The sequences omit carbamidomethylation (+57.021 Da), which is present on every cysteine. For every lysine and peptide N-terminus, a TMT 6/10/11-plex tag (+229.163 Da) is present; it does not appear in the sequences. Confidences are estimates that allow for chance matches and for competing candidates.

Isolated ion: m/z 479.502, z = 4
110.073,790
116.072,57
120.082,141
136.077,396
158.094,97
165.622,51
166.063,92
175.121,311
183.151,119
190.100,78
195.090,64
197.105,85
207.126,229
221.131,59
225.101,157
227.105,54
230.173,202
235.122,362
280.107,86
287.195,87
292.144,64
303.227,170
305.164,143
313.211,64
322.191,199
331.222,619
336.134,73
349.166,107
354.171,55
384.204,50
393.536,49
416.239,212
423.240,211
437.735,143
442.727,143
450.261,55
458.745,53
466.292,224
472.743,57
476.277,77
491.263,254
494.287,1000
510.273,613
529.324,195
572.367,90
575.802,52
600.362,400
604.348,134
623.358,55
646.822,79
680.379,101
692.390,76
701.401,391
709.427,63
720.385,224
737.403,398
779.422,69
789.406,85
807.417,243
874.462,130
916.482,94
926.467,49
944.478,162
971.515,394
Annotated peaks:
- H immonium, 110.073
- F immonium, 120.082
- Y immonium, 136.077
- y1-NH3, 158.094
- y1, 175.121
- HG internal, 195.090
- SH-CO internal, 197.105
- HP-CO internal, 207.126
- SH internal, 225.101
- PE internal, 227.105
- tag ion, 230.173
- HP internal, 235.122
- PHG internal, 292.144
- a1, 303.227
- y2-NH3, 305.164
- y2, 322.191
- b1, 331.222
- PHGG internal, 349.166
- b8(3+), 393.536
- y3, 423.240
- y8(2+), 437.735
- a2, 466.292
- b6(2+), 472.743
- b2-H2O, 476.277
- b2, 494.287
- y4, 510.273
- y5, 623.358
- b10(2+), 646.822
- y6, 680.379
- a4, 692.390
- b4, 720.385
- y7, 737.403
- a5, 779.422
- b5-H2O, 789.406
- b5, 807.417
- y8, 874.462
- a6, 916.482
- b6-H2O, 926.467
- b6, 944.478
- y9, 971.515
Ranked matches:
1. TYPESHPHGGISTFR (99%)
Modified residues: only the fixed ones | Matched intensity: 75% | Backbone bonds with an ion: 13 of 14 | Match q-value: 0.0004 | Organism: Desulfitobacterium hafniense | Neutral mass: 1913.979 Da | Cleavage: one end was not made by the enzyme | Stretches of unproven order: P3-E4

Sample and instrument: Organism: Desulfitobacterium hafniense DCB-2. Recorded for this sample: strain: DCB-2; material: cells; extract: OFF-Gel peptide fraction; fraction: 10. Cleaved with trypsin. These are HCD spectra acquired on Orbitrap Fusion Lumos.